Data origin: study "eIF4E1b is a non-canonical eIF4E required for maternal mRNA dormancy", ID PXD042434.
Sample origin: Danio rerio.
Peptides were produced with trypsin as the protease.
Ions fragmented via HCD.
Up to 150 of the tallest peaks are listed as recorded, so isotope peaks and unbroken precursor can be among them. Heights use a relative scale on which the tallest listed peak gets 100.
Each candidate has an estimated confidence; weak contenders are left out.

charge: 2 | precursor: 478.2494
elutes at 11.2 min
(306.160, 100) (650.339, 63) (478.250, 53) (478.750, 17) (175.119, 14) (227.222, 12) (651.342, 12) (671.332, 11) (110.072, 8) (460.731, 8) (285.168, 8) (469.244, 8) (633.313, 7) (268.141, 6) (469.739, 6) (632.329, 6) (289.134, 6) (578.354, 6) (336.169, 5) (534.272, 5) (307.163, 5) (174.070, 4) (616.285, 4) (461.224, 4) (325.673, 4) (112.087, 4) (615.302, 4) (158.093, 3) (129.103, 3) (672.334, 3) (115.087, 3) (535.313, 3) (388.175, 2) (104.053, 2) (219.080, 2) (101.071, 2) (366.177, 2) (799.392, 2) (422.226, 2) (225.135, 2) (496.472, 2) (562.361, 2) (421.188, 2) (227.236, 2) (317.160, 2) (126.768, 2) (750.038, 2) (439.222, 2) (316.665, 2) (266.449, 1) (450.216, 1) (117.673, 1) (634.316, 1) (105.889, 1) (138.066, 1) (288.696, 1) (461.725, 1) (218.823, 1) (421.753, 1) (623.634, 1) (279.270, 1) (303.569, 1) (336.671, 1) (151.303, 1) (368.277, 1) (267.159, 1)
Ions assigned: y1 +R 175.119 | y2 +M 306.160 | y3 +D 421.188 | y4 +I 534.272 | y5 +H 671.332 | y5++ 336.169 | b2 +QR 285.168 | b3 +H 422.226 | b4 +I 535.313 | b5 +D 650.339 | b5++ 325.673 | y1-NH3 158.093 | y2-NH3 289.134 | b2-H2O 267.159 | b2-NH3 268.141 | b5-H2O 632.329 | b5-NH3 633.313 | b5-H2O++ 316.665 | b5-NH3++ 317.160 | a1 101.071 | precursor-H2O++ 469.244 | precursor-NH3++ 469.739 | precursor++ 478.250 | HID internal 366.177 | imm. M 104.053 | imm. H 110.072 | imm. R-NH3 112.087 | y2 isotope 307.163 | y5++ isotope 336.671 | precursor++ isotope 478.750 | b5-NH3 isotope 634.316 | b5 isotope 651.342 | y5 isotope 672.334
Top hit: QRHIDMR [almost certain]
PTMs: none | Molecular formula: C38H66N16O11S | Calculated monoisotopic mass: 954.4818 Da | Intensity explained: 81% | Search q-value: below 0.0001 | Source protein: ZAR1-like protein (zar1l, E5LCR6) | Precursor neutral mass: 954.484 Da | Stretches of unproven order: Q1-R2